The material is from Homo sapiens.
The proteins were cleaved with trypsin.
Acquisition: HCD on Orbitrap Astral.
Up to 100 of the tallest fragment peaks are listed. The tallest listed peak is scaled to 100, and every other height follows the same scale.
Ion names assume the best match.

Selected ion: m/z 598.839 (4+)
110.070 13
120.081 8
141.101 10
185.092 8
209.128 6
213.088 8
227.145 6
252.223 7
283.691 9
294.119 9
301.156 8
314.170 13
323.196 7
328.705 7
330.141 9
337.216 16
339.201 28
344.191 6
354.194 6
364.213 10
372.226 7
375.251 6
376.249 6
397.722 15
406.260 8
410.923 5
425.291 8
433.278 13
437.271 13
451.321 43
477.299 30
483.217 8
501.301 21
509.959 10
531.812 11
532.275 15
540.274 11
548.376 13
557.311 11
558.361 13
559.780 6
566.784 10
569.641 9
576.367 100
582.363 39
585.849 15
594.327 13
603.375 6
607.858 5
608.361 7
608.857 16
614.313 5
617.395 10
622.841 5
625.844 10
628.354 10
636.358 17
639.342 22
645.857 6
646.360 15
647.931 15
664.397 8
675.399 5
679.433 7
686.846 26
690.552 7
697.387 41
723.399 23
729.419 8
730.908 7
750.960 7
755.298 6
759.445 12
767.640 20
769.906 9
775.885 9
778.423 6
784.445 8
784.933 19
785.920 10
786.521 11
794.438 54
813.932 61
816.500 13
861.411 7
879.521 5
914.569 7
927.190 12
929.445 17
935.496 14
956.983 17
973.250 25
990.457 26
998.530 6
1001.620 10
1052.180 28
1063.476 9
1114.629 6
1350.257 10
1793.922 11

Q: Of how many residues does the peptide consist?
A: Number of residues: 17.

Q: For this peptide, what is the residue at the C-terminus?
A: Residue: lysine (K).

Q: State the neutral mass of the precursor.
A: A neutral mass of 2391.327 Da follows from (m/z − 1.00728) × 4.

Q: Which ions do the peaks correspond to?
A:
314.170	int(IEA)
330.141	int(QSN)
339.201	int(PLQ)
376.249	b1
397.722	y4^2
451.321	y1
477.299	b2
540.274	int(PLQSN)
548.376	a3
558.361	b3-H2O
576.367	b3
582.363	y2
639.342	int(PLQSNV)
697.387	y3
794.438	y4
914.569	b6

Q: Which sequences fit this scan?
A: {"(tmtpro)-ATVPLQSNVIEAAPDMK(tmtpro)": "very strong"}

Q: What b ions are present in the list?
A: b1, b2, b3 and b6.